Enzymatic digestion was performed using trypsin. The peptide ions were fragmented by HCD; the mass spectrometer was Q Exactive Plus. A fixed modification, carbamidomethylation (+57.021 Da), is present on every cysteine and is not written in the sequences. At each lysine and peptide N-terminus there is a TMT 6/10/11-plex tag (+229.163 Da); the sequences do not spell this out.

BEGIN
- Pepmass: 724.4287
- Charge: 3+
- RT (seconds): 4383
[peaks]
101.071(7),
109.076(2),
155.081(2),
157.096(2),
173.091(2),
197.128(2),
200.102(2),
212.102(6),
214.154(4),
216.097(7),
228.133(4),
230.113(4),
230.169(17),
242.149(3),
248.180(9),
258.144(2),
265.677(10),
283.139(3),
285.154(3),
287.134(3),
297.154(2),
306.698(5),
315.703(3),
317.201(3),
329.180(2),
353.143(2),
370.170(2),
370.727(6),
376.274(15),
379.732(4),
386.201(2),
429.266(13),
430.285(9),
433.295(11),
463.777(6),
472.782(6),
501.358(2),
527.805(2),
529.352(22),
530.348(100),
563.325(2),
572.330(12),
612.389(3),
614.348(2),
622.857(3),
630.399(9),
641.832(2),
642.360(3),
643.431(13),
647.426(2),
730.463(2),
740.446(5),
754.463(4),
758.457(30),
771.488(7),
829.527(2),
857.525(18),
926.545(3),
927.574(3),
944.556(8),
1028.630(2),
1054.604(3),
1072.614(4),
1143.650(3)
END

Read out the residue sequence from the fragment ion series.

A precursor at m/z 724.4287 with charge 3+ means a neutral mass of 2170.264 Da.

The y series is read from the C-terminus and starts from water plus a proton (19.018):
y1 376.274: +357.256 = K(+229.16)
y2 433.295: +57.021 = G
y3 530.348: +97.053 = P
y4 643.431: +113.083 = L/I
y5 771.488: +128.057 = Q
y 927.574: +156.086 = a gap that may be R, or G + V (this step gives no order)
y 1028.630: +101.056 = T
From the end of the y ladder to the whole peptide (MH+): 1142.64 = a gap, not read here

b series, read from the N-terminus, beginning at a proton (1.007):
b1 317.201: +316.194 = S with the terminal +229.16
b2 430.285: +113.084 = L/I
b3 529.352: +99.067 = V
b4 630.399: +101.047 = T
b5 758.457: +128.058 = Q
b6 857.525: +99.068 = V
b7 944.556: +87.031 = S
b8 1072.614: +128.058 = Q
b9 1143.650: +71.036 = A

The steps fix SLVTQVSQAT{156.086}QLPGK, where a mass stands for residues that they leave open. L stands for leucine or isoleucine, which have the same mass.

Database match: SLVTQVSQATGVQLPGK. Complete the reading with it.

The gap of 156.086 is GV, calculated 156.090.
The peptide's calculated mass is 2170.273 Da.

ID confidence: almost certain
Labelled peaks: y1 at 376.274 | y2 at 433.295 | y3 at 530.348 | y3++ at 265.677 | y4 at 643.431 | y5 at 771.488 | y7 at 927.574 | y8 at 1028.630 | b1 at 317.201 | b2 at 430.285 | b3 at 529.352 | b4 at 630.399 | b5 at 758.457 | b6 at 857.525 | b7 at 944.556 | b8 at 1072.614 | b9 at 1143.650 | y5-NH3 at 754.463 | b4-H2O at 612.389 | b5-H2O at 740.446 | b7-H2O at 926.545 | b8-H2O at 1054.604 | a3 at 501.358 | a5 at 730.463 | a6 at 829.527 | internal PG at 155.081 | internal GV at 157.096 | internal AT at 173.091 | internal QA at 200.102 | internal TQ-H2O at 212.102 | internal QL-CO at 214.154 | internal SQ at 216.097 | internal QV at 228.133 | internal TQ at 230.113 | internal QL at 242.149 | internal TGV at 258.144 | internal GVQ at 285.154 | internal SQA at 287.134 | internal VTQ at 329.180 | internal VSQA at 386.201 | imm Q at 101.071 | intact tag at 230.169